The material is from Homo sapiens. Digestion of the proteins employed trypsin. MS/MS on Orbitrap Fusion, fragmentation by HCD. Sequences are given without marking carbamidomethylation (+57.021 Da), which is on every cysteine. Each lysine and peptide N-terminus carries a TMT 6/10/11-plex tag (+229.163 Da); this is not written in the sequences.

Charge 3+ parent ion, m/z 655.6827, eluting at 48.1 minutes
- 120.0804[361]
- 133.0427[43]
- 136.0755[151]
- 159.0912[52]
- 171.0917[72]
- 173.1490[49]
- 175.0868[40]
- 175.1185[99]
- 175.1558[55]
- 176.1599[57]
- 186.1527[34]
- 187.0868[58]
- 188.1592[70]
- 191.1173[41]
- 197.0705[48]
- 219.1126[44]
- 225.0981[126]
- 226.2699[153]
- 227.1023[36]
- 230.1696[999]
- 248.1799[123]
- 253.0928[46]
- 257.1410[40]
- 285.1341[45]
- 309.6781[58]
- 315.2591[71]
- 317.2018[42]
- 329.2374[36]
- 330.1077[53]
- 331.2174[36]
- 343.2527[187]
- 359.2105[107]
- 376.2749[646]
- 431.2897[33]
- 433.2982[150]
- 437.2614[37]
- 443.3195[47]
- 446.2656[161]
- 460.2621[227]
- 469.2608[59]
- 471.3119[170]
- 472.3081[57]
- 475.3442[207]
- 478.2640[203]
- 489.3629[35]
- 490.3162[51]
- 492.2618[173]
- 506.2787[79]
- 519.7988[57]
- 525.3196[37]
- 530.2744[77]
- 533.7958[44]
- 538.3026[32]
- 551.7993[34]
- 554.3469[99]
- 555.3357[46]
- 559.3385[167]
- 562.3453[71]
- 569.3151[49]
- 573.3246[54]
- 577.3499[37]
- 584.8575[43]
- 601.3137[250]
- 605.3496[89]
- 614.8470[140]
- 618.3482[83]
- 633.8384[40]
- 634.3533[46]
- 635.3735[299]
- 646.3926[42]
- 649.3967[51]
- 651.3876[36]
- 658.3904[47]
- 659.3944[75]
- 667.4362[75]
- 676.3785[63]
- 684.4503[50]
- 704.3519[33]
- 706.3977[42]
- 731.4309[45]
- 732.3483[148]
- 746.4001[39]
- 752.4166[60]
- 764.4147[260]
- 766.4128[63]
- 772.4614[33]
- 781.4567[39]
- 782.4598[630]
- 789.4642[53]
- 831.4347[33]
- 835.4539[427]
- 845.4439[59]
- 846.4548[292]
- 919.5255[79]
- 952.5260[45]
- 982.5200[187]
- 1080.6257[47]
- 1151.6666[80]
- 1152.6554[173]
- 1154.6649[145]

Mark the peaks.
y1: 376.2749
y2: 475.3442
y3: 635.3735
y4: 764.4147
y5: 835.4539
y6: 982.5200
b1: 343.2527
b2: 471.3119
b3: 618.3482
b4: 731.4309
b5: 846.4548
b6^2: 492.2618
b8^2: 601.3137
y3-NH3^2: 309.6781
y4-H2O: 746.4001
b3-CH4SO: 554.3469
b4-CH4SO: 667.4362
b5-CH4SO: 782.4598
a1: 315.2591
a2: 443.3195
precursor-CH4SO^3: 634.3533
imm. F: 120.0804
imm. C(cam): 133.0427
whole tag: 230.1696

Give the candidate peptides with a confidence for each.
LQM[Oxidation]LDHFAECVK
How sure: 99%

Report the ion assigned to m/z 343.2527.
For m/z 343.2527, the assignment is b1: the first residue (L), charge 1+.

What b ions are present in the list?
b1, b2, b3, b4, b5, b6 and b8.